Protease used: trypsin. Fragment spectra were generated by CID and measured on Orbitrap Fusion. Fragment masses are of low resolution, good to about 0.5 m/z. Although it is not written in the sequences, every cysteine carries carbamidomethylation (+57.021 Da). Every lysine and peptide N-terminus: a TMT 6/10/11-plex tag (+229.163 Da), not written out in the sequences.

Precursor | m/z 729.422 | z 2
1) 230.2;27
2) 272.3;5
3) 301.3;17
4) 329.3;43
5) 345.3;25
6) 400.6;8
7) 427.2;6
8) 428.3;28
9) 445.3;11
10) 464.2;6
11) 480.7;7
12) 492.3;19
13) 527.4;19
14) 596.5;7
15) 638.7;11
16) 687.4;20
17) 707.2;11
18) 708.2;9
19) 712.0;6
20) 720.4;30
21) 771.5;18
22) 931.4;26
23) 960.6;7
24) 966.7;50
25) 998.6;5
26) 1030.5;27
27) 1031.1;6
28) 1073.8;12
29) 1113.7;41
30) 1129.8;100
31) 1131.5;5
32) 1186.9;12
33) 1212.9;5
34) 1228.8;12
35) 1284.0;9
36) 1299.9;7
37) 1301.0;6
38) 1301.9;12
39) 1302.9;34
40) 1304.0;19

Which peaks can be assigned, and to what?
- 345.3: y(3) +VAR
- 771.5: y(7)
- 931.4: y(8) +C
- 1030.5: y(9) +V
- 1129.8: y(10) +V
- 329.3: b(1) +V
- 428.3: b(2) +V
- 527.4: b(3) +V
- 687.4: b(4) +C
- 998.6: b(7) +PTL
- 1113.7: b(8) +D
- 1212.9: b(9) +V
- 301.3: a(1)
- 720.4: prec-H2O++

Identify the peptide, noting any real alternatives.
VVVCPTLDVAR - high

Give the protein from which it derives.
Cohesin complex subunit psm1 (PAPYR_10275, A0ABQ8UC22), residues 157 to 167.

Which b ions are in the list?
b1, b2, b3, b4, b7, b8 and b9.

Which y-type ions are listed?
y3, y7, y8, y9 and y10.